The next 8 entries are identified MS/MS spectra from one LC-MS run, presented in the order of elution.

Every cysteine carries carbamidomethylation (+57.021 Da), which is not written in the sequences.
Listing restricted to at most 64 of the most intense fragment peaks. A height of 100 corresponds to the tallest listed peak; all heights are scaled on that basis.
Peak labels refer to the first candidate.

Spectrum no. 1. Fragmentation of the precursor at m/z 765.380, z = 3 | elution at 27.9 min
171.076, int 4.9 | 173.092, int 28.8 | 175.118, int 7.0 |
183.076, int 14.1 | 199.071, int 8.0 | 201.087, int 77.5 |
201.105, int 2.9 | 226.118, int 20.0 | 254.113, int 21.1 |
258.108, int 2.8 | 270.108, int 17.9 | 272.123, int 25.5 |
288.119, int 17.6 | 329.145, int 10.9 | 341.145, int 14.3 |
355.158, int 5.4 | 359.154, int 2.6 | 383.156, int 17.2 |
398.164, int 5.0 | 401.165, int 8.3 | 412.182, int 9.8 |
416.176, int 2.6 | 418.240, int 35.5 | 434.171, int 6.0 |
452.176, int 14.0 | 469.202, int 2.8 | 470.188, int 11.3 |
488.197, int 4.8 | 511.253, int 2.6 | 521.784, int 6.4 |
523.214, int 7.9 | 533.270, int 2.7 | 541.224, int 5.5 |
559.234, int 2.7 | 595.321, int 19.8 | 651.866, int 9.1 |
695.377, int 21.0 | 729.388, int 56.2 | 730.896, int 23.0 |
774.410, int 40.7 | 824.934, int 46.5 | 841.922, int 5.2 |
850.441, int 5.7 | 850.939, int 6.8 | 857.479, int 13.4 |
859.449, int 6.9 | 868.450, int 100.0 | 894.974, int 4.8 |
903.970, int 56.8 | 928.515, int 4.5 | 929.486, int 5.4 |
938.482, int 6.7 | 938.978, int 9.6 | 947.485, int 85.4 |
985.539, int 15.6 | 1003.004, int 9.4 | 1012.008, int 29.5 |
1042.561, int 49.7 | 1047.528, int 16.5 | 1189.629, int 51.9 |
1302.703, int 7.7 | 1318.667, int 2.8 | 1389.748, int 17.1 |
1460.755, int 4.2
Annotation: y1 175.12, y4 418.24, y5 533.27, y7 729.39, y8 857.48, y9 928.52, y10 985.54, y11 1042.56, y11++ 521.78, y12 1189.63, y12++ 595.32, y13 1302.70, y13++ 651.87, y14 1389.75, y14++ 695.38, y15++ 730.90, y16++ 774.41, y17++ 824.93, y18++ 868.45, y19++ 903.97, y20++ 947.49, y21++ 1012.01, y22++ 1047.53, b2 201.09, b3 272.12, b4 401.17, b5 488.20, b6 559.23, y18-H2O++ 859.45, y20-H2O++ 938.48, y20-NH3++ 938.98, y21-H2O++ 1003.00, b2-H2O 183.08, b3-H2O 254.11, b4-H2O 383.16, b5-H2O 470.19, b6-H2O 541.22, a2 173.09, internal AES-H2O 270.11, internal AES 288.12, internal AAES 359.15
Sequences that fit:
1) EAAESASTSASIFGGAKPVDTAAR, probability 0.99
Calculated mass: 2293.1186 Da
Explained intensity: 87%
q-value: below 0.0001
Protein's organism: Nezara viridula
Precursor neutral mass: 2293.118 Da

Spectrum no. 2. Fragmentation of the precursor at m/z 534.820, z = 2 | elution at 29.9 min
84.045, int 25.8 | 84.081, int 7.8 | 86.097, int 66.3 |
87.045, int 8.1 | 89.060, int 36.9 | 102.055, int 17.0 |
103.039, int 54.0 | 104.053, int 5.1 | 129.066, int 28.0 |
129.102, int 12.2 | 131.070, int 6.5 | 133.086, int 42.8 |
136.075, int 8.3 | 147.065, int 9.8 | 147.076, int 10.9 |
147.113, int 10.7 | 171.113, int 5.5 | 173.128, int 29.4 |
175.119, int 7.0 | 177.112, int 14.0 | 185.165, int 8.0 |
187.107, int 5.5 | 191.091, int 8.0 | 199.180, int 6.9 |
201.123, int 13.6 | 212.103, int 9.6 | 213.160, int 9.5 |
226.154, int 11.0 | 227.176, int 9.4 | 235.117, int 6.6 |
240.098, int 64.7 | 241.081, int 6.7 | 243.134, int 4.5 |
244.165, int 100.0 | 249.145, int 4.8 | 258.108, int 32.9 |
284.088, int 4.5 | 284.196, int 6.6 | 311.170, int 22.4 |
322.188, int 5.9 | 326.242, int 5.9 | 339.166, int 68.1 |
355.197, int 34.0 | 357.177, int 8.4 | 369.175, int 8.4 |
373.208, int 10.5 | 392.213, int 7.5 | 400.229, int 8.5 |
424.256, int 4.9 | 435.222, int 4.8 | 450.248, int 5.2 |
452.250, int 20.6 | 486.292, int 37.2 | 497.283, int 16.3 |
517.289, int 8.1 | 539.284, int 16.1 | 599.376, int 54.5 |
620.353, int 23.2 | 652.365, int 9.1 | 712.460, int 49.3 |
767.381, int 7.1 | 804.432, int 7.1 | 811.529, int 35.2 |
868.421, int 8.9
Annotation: y1 147.11, y2 244.17, y3 373.21, y4 486.29, y5 599.38, y6 712.46, y7 811.53, b2 258.11, b3 357.18, y1-H2O 129.10, y2-H2O 226.15, y3-H2O 355.20, b2-H2O 240.10, b2-NH3 241.08, b3-H2O 339.17, b4-H2O 452.25, a1 102.06, internal VL-CO 185.17, internal LI-CO 199.18, internal VL 213.16, internal LI 227.18, internal IE 243.13, internal VLI 326.24, E-H2O immonium 84.05, K-NH3 immonium 84.08, L/I immonium 86.10
Sequences that fit:
1) EQVLIIEPK, probability 0.99
Calculated mass: 1067.6227 Da
Explained intensity: 59%
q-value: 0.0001
Protein's organism: Nezara viridula
Precursor neutral mass: 1067.625 Da

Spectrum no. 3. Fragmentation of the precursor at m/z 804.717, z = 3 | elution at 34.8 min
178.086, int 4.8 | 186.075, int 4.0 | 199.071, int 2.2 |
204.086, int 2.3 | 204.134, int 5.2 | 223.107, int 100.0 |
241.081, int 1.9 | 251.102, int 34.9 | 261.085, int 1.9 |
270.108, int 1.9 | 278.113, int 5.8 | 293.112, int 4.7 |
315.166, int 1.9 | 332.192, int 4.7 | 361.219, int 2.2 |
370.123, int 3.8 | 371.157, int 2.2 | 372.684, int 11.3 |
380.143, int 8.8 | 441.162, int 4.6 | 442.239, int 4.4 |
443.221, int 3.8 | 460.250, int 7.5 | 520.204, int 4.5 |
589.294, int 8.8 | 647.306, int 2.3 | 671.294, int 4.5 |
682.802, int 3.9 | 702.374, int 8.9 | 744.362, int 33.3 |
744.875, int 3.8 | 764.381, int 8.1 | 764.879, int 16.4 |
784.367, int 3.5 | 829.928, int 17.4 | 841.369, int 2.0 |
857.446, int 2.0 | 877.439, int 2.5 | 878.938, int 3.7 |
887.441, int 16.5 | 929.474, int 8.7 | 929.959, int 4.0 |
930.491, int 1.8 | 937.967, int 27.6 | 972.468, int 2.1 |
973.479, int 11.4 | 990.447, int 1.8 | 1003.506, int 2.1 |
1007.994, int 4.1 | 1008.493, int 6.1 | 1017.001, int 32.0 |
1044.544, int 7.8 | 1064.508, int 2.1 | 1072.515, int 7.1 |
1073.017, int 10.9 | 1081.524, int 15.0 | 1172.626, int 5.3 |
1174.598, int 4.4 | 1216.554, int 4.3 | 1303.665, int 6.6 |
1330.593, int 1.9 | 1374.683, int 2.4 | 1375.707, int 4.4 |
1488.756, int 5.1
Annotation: y2 204.13, y3 332.19, y4 460.25, y5 589.29, y6 702.37, y10 1172.63, y11 1303.67, y13 1488.76, y13++ 744.88, y15++ 829.93, y16++ 887.44, y17++ 937.97, y18++ 973.48, y19++ 1017.00, y20++ 1081.52, b2 251.10, b3 380.14, y3-NH3 315.17, y4-H2O 442.24, y4-NH3 443.22, y19-H2O++ 1007.99, y19-NH3++ 1008.49, y20-H2O++ 1072.52, y20-NH3++ 1073.02, b5-H2O 520.20, a2 223.11, internal YE 293.11
Sequences that fit:
1) SYESATDGINAMKDNLLEQQGK, probability 0.99
Calculated mass: 2411.1275 Da
Explained intensity: 67%
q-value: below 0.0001
Protein's organism: Nezara viridula
Precursor neutral mass: 2411.129 Da

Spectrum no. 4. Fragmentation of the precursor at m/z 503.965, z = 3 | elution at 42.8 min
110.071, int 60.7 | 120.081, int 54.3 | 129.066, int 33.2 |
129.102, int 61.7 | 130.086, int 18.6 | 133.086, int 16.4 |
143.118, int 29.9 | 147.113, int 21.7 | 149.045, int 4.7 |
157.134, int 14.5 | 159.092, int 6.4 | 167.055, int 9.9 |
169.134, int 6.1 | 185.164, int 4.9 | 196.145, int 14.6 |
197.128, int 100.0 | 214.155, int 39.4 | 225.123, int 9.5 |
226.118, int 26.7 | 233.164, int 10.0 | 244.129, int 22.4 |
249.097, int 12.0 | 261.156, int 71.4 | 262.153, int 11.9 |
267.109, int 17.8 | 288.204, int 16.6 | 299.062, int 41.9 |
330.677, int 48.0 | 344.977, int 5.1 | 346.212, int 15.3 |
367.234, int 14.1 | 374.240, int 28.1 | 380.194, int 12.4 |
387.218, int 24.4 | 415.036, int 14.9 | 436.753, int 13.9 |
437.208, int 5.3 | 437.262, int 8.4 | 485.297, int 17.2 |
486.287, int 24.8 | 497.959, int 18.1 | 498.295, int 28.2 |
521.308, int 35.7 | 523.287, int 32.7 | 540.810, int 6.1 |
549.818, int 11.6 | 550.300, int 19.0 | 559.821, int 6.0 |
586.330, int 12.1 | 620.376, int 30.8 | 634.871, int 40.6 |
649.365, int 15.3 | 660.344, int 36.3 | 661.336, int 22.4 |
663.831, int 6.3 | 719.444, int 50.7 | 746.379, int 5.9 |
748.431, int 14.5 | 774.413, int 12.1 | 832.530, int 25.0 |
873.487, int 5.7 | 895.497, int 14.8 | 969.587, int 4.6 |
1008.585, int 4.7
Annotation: y1 147.11, y2 261.16, y3 374.24, y4 521.31, y5 620.38, y6 719.44, y7 832.53, y8 969.59, y8++ 485.30, y9++ 549.82, y11++ 634.87, y1-H2O 129.10, y1-NH3 130.09, y2-NH3 244.13, y9-H2O++ 540.81, b2-NH3 225.12, b5-H2O 523.29, b6-H2O 660.34, b6-NH3 661.34, b6-H2O++ 330.68, b7-NH3 774.41, b7-H2O++ 387.22, b8-NH3 873.49, b8-H2O++ 436.75, b9-H2O++ 486.29, b10-H2O++ 559.82, a2 214.16, prec-H2O+++ 497.96, internal EH-H2O 249.10, internal EH 267.11, internal VVF 346.21, internal IEH 380.19, H immonium 110.07, F immonium 120.08, prec-H2O+++ M+1 498.30
Sequences that fit:
1) QIGIEHIVVFINK, probability 0.99
Calculated mass: 1508.8715 Da
Explained intensity: 66%
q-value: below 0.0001
Protein's organism: Nezara viridula
Precursor neutral mass: 1508.873 Da

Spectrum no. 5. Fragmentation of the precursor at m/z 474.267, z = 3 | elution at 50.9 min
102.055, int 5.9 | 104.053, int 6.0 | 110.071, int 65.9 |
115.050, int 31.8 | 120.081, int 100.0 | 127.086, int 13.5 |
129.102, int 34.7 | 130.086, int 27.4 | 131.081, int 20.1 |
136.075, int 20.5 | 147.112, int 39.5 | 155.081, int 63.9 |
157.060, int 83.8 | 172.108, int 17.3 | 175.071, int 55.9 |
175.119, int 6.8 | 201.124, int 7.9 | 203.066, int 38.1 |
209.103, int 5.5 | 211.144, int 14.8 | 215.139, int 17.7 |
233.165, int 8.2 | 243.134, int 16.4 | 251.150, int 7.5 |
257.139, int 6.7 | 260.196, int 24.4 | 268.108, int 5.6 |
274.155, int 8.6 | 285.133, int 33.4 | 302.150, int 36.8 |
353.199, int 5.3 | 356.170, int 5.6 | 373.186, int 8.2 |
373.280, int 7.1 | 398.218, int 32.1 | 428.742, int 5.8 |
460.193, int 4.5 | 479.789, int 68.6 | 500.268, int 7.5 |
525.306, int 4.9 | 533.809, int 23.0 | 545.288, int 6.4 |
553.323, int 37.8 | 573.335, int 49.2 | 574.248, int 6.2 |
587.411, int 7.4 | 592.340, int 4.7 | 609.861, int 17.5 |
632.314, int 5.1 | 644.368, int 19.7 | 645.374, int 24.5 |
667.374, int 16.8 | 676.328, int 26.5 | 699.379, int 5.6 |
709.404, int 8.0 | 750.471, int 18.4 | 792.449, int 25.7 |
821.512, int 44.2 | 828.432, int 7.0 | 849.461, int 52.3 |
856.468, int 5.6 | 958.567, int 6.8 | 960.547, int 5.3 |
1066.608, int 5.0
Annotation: y1 147.11, y2 260.20, y3 373.28, y5 587.41, y6 750.47, y7 821.51, y8 958.57, y8++ 479.79, y9++ 553.32, y10++ 609.86, y11++ 667.37, b2 203.07, y1-H2O 129.10, y1-NH3 130.09, a2 175.07, internal HA 209.10, internal IT 215.14, internal FH-CO 257.14, internal FH 285.13, internal FHA 356.17, internal IFH 398.22, H immonium 110.07, F immonium 120.08, Y immonium 136.08
Sequences that fit:
1) SDIFHAYITLLK, probability 0.99
Calculated mass: 1419.7762 Da
Explained intensity: 52%
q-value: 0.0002
Protein's organism: Nezara viridula
Precursor neutral mass: 1419.779 Da

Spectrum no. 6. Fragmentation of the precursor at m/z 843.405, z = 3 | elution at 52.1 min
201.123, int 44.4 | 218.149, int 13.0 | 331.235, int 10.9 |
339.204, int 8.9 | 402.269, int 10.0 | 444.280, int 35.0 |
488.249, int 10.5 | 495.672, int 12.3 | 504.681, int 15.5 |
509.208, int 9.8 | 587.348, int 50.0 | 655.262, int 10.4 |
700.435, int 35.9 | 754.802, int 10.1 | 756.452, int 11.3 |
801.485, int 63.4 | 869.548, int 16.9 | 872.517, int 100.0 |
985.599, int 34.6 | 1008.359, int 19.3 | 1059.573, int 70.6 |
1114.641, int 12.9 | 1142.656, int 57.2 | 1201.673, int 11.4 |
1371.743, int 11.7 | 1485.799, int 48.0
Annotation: y2 218.15, y3 331.24, y4 402.27, y6 587.35, y7 700.44, y8 801.49, y9 872.52, y10 985.60, y11 1114.64, y12 1201.67, y2-NH3 201.12, y14-H2O 1371.74, y15-NH3 1485.80, b10-H2O 1008.36
Sequences that fit:
1) MDMNGSGMTTISTSELATLNAALAK, probability 0.90
Calculated mass: 2527.1968 Da
Explained intensity: 63%
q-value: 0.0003
Protein's organism: Nezara viridula
Precursor neutral mass: 2527.193 Da

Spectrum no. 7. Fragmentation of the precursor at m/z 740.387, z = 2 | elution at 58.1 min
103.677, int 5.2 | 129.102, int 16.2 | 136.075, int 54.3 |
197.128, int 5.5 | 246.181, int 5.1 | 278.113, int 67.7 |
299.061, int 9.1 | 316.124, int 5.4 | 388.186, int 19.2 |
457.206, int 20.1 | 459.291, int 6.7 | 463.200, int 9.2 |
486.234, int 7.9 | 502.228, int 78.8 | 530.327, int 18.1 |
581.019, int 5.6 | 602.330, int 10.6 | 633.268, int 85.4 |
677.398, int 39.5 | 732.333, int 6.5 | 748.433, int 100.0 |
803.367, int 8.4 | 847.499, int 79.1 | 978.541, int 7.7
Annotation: y2 246.18, y4 459.29, y5 530.33, y6 677.40, y7 748.43, y8 847.50, y9 978.54, b3 388.19, b4 502.23, b5 633.27, b6 732.33, b7 803.37, y1-H2O 129.10, a2 197.13, internal YN 278.11, Y immonium 136.08
Sequences that fit:
1) [Gln->pyro-Glu]-QIYNMVAFANVVK, probability 0.99
Calculated mass: 1478.7592 Da
Explained intensity: 89%
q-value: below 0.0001
Protein's organism: Nezara viridula
Precursor neutral mass: 1478.759 Da

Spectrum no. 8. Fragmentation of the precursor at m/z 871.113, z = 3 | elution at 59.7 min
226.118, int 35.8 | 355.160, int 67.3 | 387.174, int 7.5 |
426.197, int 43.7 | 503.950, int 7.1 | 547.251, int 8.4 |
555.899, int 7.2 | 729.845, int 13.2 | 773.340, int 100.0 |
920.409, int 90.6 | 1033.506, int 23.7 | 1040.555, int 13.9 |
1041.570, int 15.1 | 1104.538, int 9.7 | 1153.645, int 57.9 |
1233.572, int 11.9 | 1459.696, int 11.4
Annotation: y4 547.25, y6 773.34, y6++ 387.17, y7 920.41, y9 1104.54, y10 1233.57, y12++ 729.85, b9 1040.56, b10 1153.65, internal PQ 226.12, internal PQE 355.16, internal PQEA 426.20
Sequences that fit:
1) LPYVVNPWALPQEAIFPEDQER, probability 0.90
Calculated mass: 2610.3118 Da
Explained intensity: 88%
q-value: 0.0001
Protein's organism: Nezara viridula
Precursor neutral mass: 2610.317 Da

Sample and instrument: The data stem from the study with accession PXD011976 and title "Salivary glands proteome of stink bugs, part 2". The sample material stems from Nezara viridula. Cleavage enzyme: trypsin. Instrument used: Q Exactive Plus.